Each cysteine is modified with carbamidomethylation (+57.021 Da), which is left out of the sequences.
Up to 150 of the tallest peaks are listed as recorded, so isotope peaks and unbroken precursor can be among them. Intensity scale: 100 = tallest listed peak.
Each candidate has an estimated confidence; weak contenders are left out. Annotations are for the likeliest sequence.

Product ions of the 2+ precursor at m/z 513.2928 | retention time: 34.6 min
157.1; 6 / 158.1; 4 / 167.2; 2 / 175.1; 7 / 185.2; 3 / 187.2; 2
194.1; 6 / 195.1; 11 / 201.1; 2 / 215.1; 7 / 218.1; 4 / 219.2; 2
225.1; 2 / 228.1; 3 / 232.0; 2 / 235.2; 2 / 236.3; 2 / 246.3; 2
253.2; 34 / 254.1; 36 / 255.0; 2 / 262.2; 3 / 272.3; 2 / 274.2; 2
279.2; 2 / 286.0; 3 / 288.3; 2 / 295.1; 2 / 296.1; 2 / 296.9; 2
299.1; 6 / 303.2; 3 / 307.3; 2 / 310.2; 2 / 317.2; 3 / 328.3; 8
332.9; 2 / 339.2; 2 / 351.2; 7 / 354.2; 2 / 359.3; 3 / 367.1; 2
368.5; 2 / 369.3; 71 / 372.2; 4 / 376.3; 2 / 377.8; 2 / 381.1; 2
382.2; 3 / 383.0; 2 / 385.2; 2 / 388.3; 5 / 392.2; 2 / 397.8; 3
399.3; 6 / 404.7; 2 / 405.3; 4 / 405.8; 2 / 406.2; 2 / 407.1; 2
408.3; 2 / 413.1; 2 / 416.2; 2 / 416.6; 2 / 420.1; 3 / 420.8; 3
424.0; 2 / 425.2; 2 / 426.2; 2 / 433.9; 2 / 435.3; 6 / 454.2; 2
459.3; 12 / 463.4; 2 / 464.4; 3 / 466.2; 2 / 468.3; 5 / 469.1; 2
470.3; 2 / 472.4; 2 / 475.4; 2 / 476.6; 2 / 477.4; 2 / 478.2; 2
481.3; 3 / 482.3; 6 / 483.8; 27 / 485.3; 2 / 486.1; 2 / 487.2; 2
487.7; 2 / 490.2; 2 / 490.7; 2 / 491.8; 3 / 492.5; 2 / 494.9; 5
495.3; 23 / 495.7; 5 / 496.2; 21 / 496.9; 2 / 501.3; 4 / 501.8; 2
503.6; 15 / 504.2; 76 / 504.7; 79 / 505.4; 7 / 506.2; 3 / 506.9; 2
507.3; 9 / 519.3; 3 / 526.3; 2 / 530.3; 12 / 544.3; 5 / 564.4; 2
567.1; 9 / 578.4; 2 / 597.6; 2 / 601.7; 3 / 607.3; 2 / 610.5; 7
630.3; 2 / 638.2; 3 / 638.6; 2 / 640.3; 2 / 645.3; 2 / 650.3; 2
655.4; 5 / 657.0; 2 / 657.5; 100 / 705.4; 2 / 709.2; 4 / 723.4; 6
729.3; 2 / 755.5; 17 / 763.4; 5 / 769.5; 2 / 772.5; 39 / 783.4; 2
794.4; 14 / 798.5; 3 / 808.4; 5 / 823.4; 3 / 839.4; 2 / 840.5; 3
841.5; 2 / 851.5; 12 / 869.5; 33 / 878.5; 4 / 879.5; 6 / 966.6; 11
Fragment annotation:
  157.1 y1-H2O
  175.1 y1
  215.1 y2-NH3
  254.1 b2
  303.2 y3
  351.2 b3-H2O
  369.3 b3
  399.3 y4-NH3
  416.2 y4
  464.4 b4-H2O
  482.3 b4
  504.7 p-H2O++
  544.3 y5
  657.5 y6
  705.4 b6-H2O
  723.4 b6
  755.5 y7-NH3
  772.5 y7
  794.4 b7
  851.5 b8
  869.5 y8
Assignment: RPDLQLAGR
Match confidence: 0.99
Runners-up: none found
Modified residues: none | Elemental formula: C43H76N16O13 | Theoretical neutral mass: 1024.5778 Da | Explained intensity: 45% | Precursor neutral mass: 1024.571 Da | Residues whose order the peaks leave open: none

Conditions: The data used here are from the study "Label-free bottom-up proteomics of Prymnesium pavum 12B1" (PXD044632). The biological source of the sample is Prymnesium parvum. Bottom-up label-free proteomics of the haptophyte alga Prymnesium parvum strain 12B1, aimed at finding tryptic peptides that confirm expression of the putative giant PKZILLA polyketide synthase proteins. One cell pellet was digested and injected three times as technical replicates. Sample details: strain: 12B1; material: lyophilized cell pellet; extract: tryptic peptides (urea/SDS lysate). Digest: trypsin. For these measurements the instrument was Orbitrap Fusion and fragmentation was done by CID. Fragment tolerance: 0.5 m/z.